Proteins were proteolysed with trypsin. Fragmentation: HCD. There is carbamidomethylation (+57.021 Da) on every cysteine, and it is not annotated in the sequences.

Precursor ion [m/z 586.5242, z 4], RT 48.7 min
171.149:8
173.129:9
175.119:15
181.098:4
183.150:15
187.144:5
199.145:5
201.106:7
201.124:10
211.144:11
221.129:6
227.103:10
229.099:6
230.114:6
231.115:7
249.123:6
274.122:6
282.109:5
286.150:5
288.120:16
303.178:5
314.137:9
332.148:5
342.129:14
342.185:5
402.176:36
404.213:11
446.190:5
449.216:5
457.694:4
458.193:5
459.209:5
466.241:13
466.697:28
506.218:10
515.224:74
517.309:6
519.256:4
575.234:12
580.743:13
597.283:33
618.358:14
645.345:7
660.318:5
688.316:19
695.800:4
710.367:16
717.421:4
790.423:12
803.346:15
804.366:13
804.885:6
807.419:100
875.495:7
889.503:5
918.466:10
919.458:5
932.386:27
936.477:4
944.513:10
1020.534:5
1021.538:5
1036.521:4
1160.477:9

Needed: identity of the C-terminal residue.
Arginine, symbol R.

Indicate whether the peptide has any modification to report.
No, none.

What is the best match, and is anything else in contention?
{"HGHNELDEPMFTQPLMYQR": "99%"}

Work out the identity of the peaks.
* 175.119 = y_1 +R
* 303.178 = y_2 +Q
* 466.241 = y_3 +Y
* 597.283 = y_4 +M
* 710.367 = y_5 +L
* 807.419 = y_6 +P
* 404.213 = y_6²⁺
* 1036.521 = y_8 +TQ
* 332.148 = b_3 +HGH
* 446.190 = b_4 +N
* 575.234 = b_5 +E
* 288.120 = b_5²⁺
* 688.316 = b_6 +L
* 803.346 = b_7 +D
* 402.176 = b_7²⁺
* 932.386 = b_8 +E
* 466.697 = b_8²⁺
* 515.224 = b_9²⁺ +P
* 1160.477 = b_10 +M
* 580.743 = b_10²⁺
* 286.150 = y_2-NH3
* 449.216 = y_3-NH3
* 314.137 = b_3-H2O
* 457.694 = b_8-H2O²⁺
* 506.218 = b_9-H2O²⁺
* 695.800 = b_12-H2O²⁺
* 660.318 = a_6
* 183.150 = PL-CO internal
* 201.106 = PM-CO internal
* 211.144 = PL internal
* 221.129 = FT-CO internal
* 227.103 = EP internal
* 229.099 = PM internal
* 230.114 = TQ internal
* 231.115 = FT-H2O internal
* 249.123 = FT internal
* 342.129 = DEP internal
* 342.185 = PLM internal
* 458.193 = b_8-H2O²⁺ isotope

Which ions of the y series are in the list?
y1, y2, y3, y4, y5, y6 and y8.